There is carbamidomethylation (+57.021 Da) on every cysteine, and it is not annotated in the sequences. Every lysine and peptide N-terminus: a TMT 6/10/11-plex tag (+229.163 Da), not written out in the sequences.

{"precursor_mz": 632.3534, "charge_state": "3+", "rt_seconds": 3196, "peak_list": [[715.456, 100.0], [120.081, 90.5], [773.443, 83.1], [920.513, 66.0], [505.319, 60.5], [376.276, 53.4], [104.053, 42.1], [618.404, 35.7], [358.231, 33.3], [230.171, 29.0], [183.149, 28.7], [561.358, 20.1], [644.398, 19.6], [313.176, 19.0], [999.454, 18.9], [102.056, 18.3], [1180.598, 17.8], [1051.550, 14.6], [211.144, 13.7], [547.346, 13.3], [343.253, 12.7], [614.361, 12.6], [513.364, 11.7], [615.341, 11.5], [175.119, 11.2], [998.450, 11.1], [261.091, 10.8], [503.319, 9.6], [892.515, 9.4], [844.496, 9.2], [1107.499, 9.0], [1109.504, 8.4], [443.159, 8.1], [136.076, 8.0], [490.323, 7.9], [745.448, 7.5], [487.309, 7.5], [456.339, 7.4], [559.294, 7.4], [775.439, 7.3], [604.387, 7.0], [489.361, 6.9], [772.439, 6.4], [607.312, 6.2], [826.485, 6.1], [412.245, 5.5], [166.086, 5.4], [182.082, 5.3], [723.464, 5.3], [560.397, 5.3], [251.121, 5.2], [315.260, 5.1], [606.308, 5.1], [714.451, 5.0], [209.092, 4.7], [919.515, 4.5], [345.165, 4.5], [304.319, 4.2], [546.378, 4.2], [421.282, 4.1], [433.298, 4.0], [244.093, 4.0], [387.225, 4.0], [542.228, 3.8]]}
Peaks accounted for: 102.056 (Imm-E), 104.053 (Imm-M), 120.081 (Imm-F), 183.149 (internal-PL-28), 211.144 (internal-PL), 230.171 (whole tag), 261.091 (internal-ME), 315.260 (a(1)), 343.253 (b(1)), 358.231 (y(4)^2), 376.276 (y(1)), 456.339 (b(2)), 487.309 (y(2)-18), 505.319 (y(2)), 513.364 (b(3)), 618.404 (y(3)), 644.398 (b(4)), 715.456 (y(4)), 745.448 (a(5)), 773.443 (b(5)), 826.485 (y(5)-18), 844.496 (y(5)), 892.515 (a(6)), 920.513 (b(6)), 1051.550 (b(7)), 1180.598 (b(8))
Sequences that fit:
1. ILGMEFMEPLEK - 0.99
Modifications: only the fixed ones; Chemical formula: C81[13C]8H145N15[15N]2O23S2; Mass error: +1.8 ppm; Share of listed intensity explained: 73%; Bonds covered: 11 of 11; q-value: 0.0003; Organism: Rattus norvegicus

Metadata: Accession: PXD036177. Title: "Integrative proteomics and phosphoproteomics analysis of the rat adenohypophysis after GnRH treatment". The sample was taken from Rattus norvegicus. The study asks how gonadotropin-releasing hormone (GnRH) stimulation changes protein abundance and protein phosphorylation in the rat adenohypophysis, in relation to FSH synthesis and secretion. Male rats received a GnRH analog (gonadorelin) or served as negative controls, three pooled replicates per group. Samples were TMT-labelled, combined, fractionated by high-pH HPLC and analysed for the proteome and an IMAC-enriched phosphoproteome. Experimental condition: material: adenohypophysis; multiplexed conditions: negative control and GnRH (gonadorelin) treated. Cleaved with trypsin. The mass spectrometer used was Q Exactive HF, with HCD as the fragmentation method.